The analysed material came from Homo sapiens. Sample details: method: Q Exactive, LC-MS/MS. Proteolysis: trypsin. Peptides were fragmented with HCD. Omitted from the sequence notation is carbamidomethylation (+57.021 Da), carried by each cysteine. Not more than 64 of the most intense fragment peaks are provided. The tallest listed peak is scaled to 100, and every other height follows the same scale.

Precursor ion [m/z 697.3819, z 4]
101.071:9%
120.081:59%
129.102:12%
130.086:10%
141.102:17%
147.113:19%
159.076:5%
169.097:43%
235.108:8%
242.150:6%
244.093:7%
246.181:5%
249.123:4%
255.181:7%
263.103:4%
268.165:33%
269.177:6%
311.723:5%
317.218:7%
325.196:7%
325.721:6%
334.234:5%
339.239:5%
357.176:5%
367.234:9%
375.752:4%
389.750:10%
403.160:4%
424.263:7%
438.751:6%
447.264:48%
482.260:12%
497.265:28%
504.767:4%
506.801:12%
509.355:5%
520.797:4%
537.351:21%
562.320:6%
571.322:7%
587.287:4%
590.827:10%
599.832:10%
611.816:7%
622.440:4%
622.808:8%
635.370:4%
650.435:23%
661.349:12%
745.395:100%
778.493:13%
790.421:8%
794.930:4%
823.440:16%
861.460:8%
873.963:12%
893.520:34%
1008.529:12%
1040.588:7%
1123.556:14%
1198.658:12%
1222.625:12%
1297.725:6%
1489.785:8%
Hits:
1. PARVILQDFTGVPAVVDFAAMRDAVK (confident, 99%)
Chemical formula: C126H204N34O35S
Monoisotopic mass: 2785.4949 Da
Precursor error: +1.3 ppm
Neutral mass: 2785.498 Da
Stretches of unproven order: P1-A2, P13-A14, A20-D23
Identified fragments: 101.07 imm Q; 120.08 imm F; 129.10 y1-H2O; 130.09 y1-NH3; 141.10 a2; 147.11 y1; 159.08 TG internal; 169.10 b2; 235.11 DF-CO internal; 242.15 LQ internal; 244.09 QD internal; 246.18 y2; 249.12 FT internal; 263.10 DF internal; 268.17 VPA internal; 269.18 b5^2+; 317.22 y3; 325.20 b3; 325.72 b6^2+; 357.18 LQD internal; 367.23 VPAV internal; 389.75 b7^2+; 424.26 b4; 438.75 b8-NH3^2+; 447.26 b8^2+; 482.26 PAVVD internal; 497.27 y14^3+; 504.77 y9^2+; 509.36 a5; 520.80 b9^2+; 537.35 b5; 562.32 b10-H2O^2+; 571.32 b10^2+; 590.83 b11-H2O^2+; 599.83 b11^2+; 611.82 y11^2+; 622.44 a6; 650.44 b6; 661.35 y12^2+; 745.40 y14^2+; 778.49 b7; 790.42 y7; 794.93 y15^2+; 823.44 y16^2+; 861.46 y8; 873.96 y17^2+; 893.52 b8; 1008.53 y9; 1040.59 b9; 1123.56 y10; 1198.66 b11; 1222.63 y11; 1297.73 b12; 1489.79 y14